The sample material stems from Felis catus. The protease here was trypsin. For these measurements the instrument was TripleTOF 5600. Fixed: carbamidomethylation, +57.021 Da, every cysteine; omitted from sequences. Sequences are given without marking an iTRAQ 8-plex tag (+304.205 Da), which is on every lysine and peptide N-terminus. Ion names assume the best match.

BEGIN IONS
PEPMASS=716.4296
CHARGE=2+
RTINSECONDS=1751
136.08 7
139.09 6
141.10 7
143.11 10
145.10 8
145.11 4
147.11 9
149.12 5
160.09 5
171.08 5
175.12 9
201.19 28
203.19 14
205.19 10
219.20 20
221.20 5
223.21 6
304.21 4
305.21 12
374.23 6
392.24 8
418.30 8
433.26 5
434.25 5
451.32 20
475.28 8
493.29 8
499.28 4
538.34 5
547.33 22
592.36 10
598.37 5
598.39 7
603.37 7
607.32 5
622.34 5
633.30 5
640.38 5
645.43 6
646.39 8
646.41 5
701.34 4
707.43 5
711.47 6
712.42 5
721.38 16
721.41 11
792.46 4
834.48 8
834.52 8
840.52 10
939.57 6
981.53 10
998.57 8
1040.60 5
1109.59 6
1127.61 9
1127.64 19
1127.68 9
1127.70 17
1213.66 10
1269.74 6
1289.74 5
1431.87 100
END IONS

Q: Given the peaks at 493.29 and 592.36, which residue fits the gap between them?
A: For a gap of 99.07, the match is valine (V), with residue mass 99.07.

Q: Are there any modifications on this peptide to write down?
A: No.

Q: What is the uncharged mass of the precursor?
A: It comes to 1430.845 Da, via (m/z − 1.00728) × 2.

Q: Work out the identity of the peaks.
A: 1431.87: precursor; 451.32: y1; 305.21: cleaved tag; 721.41: b4; 840.52: y4; 592.36: b3; 392.24: b1; 475.28: b2-H2O; 834.48: b5; 493.29: b2; 598.39: y2; 711.47: y3; 939.57: y5; 707.43: precursor-H2O^2+

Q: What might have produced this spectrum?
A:
1. STVELFK (very strong)

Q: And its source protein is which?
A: Paraoxonase (PON1, A0ABI7WBS0), residues 139 to 145.